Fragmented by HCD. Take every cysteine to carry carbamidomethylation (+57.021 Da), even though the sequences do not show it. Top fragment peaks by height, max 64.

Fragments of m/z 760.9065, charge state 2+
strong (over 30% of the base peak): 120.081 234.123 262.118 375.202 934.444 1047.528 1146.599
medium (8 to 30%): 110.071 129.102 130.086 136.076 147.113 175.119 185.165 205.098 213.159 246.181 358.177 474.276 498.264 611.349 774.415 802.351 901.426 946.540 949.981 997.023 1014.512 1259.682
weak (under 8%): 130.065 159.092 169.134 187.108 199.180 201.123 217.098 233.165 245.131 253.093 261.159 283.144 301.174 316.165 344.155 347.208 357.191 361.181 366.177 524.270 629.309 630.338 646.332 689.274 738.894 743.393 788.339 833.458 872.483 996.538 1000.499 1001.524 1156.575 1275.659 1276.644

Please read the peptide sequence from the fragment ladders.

The precursor sits at m/z 760.9065 with charge 2+, so the neutral mass is 1519.798 Da.

From a start of water plus a proton (19.018), the y ions read from the C-terminal end:
y1 147.113: +128.095 = K
y2 246.181: +99.068 = V
y4 498.264: +252.083 = a gap consistent with D + H
y5 611.349: +113.085 = L/I
y6 774.415: +163.066 = Y
y7 934.444: +160.029 = C(+57.02)
y8 1047.528: +113.084 = L/I
y9 1146.599: +99.071 = V
y10 1259.682: +113.083 = L/I
The gap from the last y ion to the whole peptide (MH+) is 261.12, which corresponds to a gap consistent with F + N

b ladder from the N-terminus, baseline proton = 1.007:
b2 262.118: +261.111 = a gap consistent with F + N
b3 375.202: +113.084 = L/I
b4 474.276: +99.074 = V

Sequence with mass gaps: [gap 261.111]LVLCYL[gap 252.083]VK. Mass does not tell L from I, so L stands for either.

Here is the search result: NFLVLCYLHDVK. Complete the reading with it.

261.111: NF, 261.111 by calculation
252.083: HD, 252.086 by calculation
Peptide mass: 1519.786 Da (calculated).

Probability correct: 90%
Fragment assignments:
110.07  imm(H)
120.08  imm(F)
129.10  y1-H2O
130.09  y1-NH3
136.08  imm(Y)
147.11  y1
185.17  internal-LV-CO
213.16  internal-LV
233.17  internal-FL-CO
234.12  a2
246.18  y2
253.09  internal-HD
261.16  internal-FL
262.12  b2
347.21  a3
357.19  b3-H2O
358.18  b3-NH3
366.18  internal-LHD
375.20  b3
474.28  b4
498.26  y4
524.27  y8 2+
611.35  y5
629.31  b10-H2O 2+
630.34  y10 2+
774.42  y6
934.44  y7
1047.53  y8
1146.60  y9
1259.68  y10